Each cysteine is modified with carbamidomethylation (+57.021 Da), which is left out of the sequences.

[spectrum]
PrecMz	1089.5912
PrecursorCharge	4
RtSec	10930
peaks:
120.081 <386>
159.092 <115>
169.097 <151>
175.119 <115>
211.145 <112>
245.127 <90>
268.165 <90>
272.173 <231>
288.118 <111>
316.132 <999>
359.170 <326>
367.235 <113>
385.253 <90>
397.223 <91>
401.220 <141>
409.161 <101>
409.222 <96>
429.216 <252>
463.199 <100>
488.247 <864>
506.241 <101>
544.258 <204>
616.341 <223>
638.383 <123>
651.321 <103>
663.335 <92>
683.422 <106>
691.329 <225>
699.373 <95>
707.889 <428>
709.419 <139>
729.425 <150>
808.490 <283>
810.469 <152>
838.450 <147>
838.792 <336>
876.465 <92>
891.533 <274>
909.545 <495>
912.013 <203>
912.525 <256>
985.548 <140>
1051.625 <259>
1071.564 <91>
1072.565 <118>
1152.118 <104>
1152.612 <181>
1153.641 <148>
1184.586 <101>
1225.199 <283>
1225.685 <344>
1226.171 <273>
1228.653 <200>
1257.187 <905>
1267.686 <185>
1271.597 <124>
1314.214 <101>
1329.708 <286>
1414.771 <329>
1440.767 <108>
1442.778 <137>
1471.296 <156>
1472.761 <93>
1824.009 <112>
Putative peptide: VPLGVTAGITPFNFPAM[+15.9949]IPLWM[+15.9949]FPVALITGNTQVLKPSER (probable)
Elemental formula: C204H320N48O53S2; Explained intensity: 67%; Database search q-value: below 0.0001; Measured neutral mass: 4354.336 Da
Assigned peaks:
* 316.132 = internal PAM[+15.9949]
* 1257.187 = y22^2
* 488.247 = y4
* 909.545 = b10
* 120.081 = imm(F)
* 1414.771 = b14
* 359.170 = internal PFN
* 1329.708 = y12
* 808.490 = b9
* 891.533 = b10-18
* 429.216 = internal PAM[+15.9949]I
* 691.329 = internal PLWM[+15.9949]F
* 616.341 = y5
* 544.258 = internal PLWM[+15.9949]
* 912.013 = y17^2
* 1228.653 = y11
* 1267.686 = b13
* 1152.612 = y20^2+i
* 1471.296 = y26^2
* 810.469 = y7-18
* 169.097 = internal PA
* 729.425 = y6
* 1153.641 = b12
* 838.450 = y22^3
* 985.548 = y18^2
* 1442.778 = y13
* 638.383 = b7
* 175.119 = y1
* 159.092 = imm(W)
* 367.235 = b4
* 211.145 = internal PL
* 1152.118 = y20^2
* 506.241 = internal PFNF
* 463.199 = internal FPAM[+15.9949]
* 397.223 = internal PLW
* 245.127 = internal PF
* 268.165 = internal PLG

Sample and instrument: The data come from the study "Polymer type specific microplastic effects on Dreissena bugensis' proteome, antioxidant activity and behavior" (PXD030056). Organism: Dreissena rostriformis bugensis. Experimental condition: material: digestive gland. The digestion used trypsin. MS/MS acquired on Q Exactive HF-X.